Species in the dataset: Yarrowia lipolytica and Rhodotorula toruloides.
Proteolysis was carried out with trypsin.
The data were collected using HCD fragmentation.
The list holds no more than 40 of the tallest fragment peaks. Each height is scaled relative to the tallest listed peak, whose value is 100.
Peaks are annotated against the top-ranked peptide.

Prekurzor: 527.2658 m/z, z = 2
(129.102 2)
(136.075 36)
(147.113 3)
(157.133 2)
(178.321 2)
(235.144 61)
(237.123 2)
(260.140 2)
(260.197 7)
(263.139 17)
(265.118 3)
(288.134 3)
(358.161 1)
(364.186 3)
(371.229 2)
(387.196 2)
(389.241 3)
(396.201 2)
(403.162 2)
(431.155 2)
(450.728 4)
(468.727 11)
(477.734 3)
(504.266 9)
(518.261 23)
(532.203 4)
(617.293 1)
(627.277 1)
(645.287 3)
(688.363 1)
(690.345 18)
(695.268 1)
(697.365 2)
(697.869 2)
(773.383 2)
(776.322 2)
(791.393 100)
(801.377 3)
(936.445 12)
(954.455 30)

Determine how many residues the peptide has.
Residue count: 8.

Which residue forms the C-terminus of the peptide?
Lysine, symbol K.

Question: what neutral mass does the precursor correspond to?
Using (m/z − 1.00728) × 2, the mass is 1052.517 Da.

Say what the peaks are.
y1-H2O at 129.102, imm Y at 136.075, y1 at 147.113, a2 at 235.144, int(YT-CO) at 237.123, int(TW-CO) at 260.140, y2 at 260.197, b2 at 263.139, int(YT) at 265.118, int(TW) at 288.134, int(DEL) at 358.161, b3 at 364.186, y3-H2O at 371.229, y6-H2O²⁺ at 387.196, y3 at 389.241, y6²⁺ at 396.201, int(TWD) at 403.162, int(WDE) at 431.155, y7-H2O²⁺ at 468.727, y7²⁺ at 477.734, y4 at 504.266, precursor-H2O²⁺ at 518.261, int(TWDE) at 532.203, y5 at 690.345, y6-H2O at 773.383, b6-H2O at 776.322, y6 at 791.393, y7-H2O at 936.445, y7 at 954.455

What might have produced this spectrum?
1. VYTWDELK | 99%